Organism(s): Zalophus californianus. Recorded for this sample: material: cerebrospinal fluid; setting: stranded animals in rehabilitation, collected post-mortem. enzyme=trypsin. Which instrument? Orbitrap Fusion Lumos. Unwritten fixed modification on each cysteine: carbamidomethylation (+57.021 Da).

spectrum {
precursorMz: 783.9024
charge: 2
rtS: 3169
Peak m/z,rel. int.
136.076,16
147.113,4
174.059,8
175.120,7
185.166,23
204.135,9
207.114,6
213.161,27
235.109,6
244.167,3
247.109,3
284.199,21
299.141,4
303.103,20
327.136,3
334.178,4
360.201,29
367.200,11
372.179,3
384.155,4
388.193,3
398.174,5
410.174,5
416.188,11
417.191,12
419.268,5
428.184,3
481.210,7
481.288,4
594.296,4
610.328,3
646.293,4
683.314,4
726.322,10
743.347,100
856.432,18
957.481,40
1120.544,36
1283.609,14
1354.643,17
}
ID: LVAYYTLPGNN[Deamidated]GQR - 95%
Modified residues: deamidation on N11; Formula: C70H107N19O22; Precursor error: +4.1 ppm; Cleavages seen: 9 of 13; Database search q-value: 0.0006; From protein: Complement C3 (C3, A0A6J2C6Z1); Organism: Zalophus californianus; Order not fixed by the main ion series: L1-V2, G9-N11, G12-Q13
Explained peaks: 175.12: y1 +R, 360.20: y3 +GQ, 646.29: y6 +GNN[Deamidated], 743.35: y7 +P, 372.18: y7(2+), 856.43: y8 +L, 957.48: y9 +T, 1120.54: y10 +Y, 1283.61: y11 +Y, 1354.64: y12 +A, 213.16: b2 +LV, 284.20: b3 +A, 610.33: b5 +YY, 726.32: y7-17, 185.17: a2, 207.11: internal-AY-28, 235.11: internal-AY, 299.14: internal-YY-28, 327.14: internal-YY, 334.18: internal-VAY, 384.16: internal-PGNN[Deamidated], 398.17: internal-AYY, 410.17: internal-YYT-18, 428.18: internal-YYT, 136.08: Imm-Y